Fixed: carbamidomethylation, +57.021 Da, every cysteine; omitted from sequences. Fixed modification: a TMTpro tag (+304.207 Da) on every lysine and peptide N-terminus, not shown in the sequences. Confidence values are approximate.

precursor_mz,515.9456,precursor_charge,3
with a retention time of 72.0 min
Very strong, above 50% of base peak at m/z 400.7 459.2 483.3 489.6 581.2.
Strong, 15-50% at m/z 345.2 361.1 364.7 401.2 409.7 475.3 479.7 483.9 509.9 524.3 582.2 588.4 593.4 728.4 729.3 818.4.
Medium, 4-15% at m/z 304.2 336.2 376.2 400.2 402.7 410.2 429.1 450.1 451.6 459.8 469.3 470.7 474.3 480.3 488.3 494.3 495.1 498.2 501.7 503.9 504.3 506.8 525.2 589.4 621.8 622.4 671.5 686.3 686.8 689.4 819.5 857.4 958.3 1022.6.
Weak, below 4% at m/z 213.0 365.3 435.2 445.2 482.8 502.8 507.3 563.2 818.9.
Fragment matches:
b6++: 483.3
y5: 581.2
b5-H2O++: 400.7
y6: 728.4
b5: 818.4
b8++: 593.4
b5++: 409.7
b3: 588.4
y3: 361.1
y4: 524.3
y6++: 364.7
y8++: 479.7
y5 isotope: 582.2
b4++: 345.2
prec-H2O+++: 509.9
b2: 475.3
y6 isotope: 729.3
y7: 857.4
b4: 689.4
b9++: 621.8
y2: 304.2
b3 isotope: 589.4
y4 isotope: 525.2
b4-H2O: 671.5
y7++: 429.1
b7: 1022.6
b1: 376.2
y8: 958.3
b6-H2O++: 474.3
y8-H2O++: 470.7
y5-H2O: 563.2
Suggested sequence: AVITEFGYGER
Probability: 99%
Also possible: none
Modifications: only the fixed ones | Molecular formula: C64[13C]7H109N15[15N]2O21 | Calculated mass: 1544.8159 Da | Intensity explained: 67% | Measured neutral mass: 1544.815 Da

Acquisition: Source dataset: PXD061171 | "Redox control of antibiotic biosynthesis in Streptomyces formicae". Biological source: Streptomyces formicae. Sample conditions: material: whole-cell biomass; medium: SFM agar; time: 5 days growth. Cleaved with trypsin. Mass spectrometer Orbitrap Eclipse, fragmentation CID. The fragment scans are low resolution (about ±0.5 m/z).